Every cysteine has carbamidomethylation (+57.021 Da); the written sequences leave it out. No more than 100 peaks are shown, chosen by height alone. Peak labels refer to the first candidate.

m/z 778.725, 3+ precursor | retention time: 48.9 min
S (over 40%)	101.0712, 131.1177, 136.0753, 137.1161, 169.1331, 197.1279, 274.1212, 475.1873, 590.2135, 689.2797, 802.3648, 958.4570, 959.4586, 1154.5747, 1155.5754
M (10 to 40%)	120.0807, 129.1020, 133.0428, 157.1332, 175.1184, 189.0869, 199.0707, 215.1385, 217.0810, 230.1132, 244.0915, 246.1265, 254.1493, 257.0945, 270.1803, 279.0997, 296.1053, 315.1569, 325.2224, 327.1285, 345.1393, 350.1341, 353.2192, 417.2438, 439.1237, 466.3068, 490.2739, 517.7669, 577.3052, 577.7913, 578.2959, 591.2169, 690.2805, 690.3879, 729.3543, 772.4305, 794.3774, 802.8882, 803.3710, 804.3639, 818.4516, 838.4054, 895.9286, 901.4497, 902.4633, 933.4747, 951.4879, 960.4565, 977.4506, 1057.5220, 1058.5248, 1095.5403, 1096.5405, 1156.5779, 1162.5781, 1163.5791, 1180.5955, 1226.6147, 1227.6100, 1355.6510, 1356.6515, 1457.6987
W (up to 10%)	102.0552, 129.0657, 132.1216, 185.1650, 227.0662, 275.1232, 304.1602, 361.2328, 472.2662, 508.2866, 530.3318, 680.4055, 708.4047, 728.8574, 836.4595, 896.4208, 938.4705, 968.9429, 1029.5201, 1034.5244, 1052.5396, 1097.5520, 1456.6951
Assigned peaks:
m/z 315.1569: y2
m/z 475.1873: y3
m/z 590.2135: y4
m/z 689.2797: y5
m/z 802.3648: y6
m/z 958.4570: y8
m/z 1057.5220: y9
m/z 1154.5747: y10
m/z 577.7913: y10^2+
m/z 508.2866: b4
m/z 708.4047: b6
m/z 836.4595: b7
m/z 951.4879: b8
m/z 1052.5396: b9
m/z 1180.5955: b10
m/z 137.1161: y1-18
m/z 361.2328: b3-18
m/z 490.2739: b4-18
m/z 577.3052: b5-18
m/z 690.3879: b6-18
m/z 818.4516: b7-18
m/z 933.4747: b8-18
m/z 1034.5244: b9-18
m/z 517.7669: b9-18^2+
m/z 1162.5781: b10-18
m/z 102.0552: a1
m/z 215.1385: a2
m/z 680.4055: a6
m/z 254.1493: PVG internal
m/z 270.1803: GVL internal
m/z 327.1285: QDT-18 internal
m/z 345.1393: QDT internal
m/z 353.2192: PVGV internal
m/z 101.0712: Imm-Q
m/z 133.0428: Imm-C(cam)
m/z 578.2959: y10^2+ isotope
m/z 591.2169: y4 isotope
m/z 690.2805: y5 isotope
m/z 803.3710: y6 isotope
m/z 959.4586: y8 isotope
m/z 960.4565: y8 2nd isotope
m/z 1058.5248: y9 isotope
m/z 1155.5754: y10 isotope
m/z 1156.5779: y10 2nd isotope
m/z 1163.5791: b10-18 isotope
Candidate sequences:
- ELK[Label:13C(6)15N(2)]ESLQDTQPVGVLVDCCK[Label:13C(6)15N(2)] [confident]
Modified residues: a heavy SILAC label on K3 and a heavy SILAC label on K20; Monoisotopic mass: 2333.1578 Da; Cleavages seen: 13 of 19; Protein's organism: Homo sapiens

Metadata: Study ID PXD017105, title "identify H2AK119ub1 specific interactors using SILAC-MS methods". The sample was sourced from Homo sapiens. Enzyme: trypsin. Fragmentation: HCD; instrument: Q Exactive.